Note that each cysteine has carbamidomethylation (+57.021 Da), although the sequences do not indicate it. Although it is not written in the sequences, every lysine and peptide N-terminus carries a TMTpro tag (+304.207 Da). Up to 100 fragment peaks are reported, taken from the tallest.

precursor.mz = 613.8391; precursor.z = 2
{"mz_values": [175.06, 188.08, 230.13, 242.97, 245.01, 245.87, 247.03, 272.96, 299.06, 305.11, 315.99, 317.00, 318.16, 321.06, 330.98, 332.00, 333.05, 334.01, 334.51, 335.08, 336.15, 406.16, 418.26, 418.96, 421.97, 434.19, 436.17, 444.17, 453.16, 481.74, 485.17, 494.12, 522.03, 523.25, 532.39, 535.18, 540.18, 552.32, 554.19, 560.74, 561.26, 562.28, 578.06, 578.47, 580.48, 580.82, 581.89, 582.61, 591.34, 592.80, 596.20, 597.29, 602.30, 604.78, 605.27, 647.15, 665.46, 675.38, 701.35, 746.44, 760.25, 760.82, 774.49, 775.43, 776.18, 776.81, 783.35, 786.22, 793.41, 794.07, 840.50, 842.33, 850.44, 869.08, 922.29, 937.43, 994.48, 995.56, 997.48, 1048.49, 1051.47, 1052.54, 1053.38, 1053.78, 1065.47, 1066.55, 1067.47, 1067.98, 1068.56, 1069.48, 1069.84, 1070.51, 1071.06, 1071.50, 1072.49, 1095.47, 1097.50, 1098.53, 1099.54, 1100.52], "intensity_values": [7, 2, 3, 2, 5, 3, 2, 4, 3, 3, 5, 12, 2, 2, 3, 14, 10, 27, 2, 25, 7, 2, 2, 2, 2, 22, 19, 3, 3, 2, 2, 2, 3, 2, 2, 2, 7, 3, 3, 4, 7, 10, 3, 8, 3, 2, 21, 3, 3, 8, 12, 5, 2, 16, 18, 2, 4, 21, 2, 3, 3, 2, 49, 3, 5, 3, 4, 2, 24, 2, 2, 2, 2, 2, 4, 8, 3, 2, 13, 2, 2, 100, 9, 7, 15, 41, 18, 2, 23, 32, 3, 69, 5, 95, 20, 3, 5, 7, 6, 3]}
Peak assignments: {"175.06": "y1", "406.16": "a1", "434.19": "b1", "436.17": "y3-17", "453.16": "y3", "552.32": "y4", "562.28": "b2", "604.78": "precursor-18(2+)", "675.38": "b3", "746.44": "a4", "774.49": "b4", "793.41": "y6", "937.43": "b5", "1052.54": "b6", "1053.38": "b6 isotope"}
Matches:
  EQLVYDR | 0.99
Formula: C48[13C]7H88N12[15N]2O17
Monoisotopic mass: 1225.6627 Da
Mass error: +0.7 ppm
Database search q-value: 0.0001
Observed mass: 1225.664 Da

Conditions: This sample is of Streptomyces formicae origin. Recorded for this sample: material: whole-cell biomass; medium: SFM agar; time: 5 days growth. Proteins were subjected to digestion with trypsin. Fragment spectra were generated by CID and measured on Orbitrap Eclipse. Fragments were measured at unit resolution, so match them within 0.5 m/z.